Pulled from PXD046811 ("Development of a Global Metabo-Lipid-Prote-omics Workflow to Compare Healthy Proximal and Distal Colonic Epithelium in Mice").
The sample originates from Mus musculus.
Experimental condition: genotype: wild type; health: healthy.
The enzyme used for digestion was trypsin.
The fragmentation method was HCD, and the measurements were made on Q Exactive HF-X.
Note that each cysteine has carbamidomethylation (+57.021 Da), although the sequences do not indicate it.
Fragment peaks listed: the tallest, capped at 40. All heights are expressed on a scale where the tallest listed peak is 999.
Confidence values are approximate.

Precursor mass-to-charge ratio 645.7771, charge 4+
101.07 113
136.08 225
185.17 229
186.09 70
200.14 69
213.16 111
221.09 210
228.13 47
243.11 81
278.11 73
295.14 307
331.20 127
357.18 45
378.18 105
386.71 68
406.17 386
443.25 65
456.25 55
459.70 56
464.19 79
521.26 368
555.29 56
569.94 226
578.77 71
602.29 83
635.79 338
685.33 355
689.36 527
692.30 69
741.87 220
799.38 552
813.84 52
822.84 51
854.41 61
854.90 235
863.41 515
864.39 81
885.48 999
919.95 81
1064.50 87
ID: EN[+0.9840]GGDRETFTHVCSAPEDIECR
Estimated probability: 0.35
Annotated peaks:
459.70: y7++
464.19: y3
692.30: y5
822.84: b15-H2O++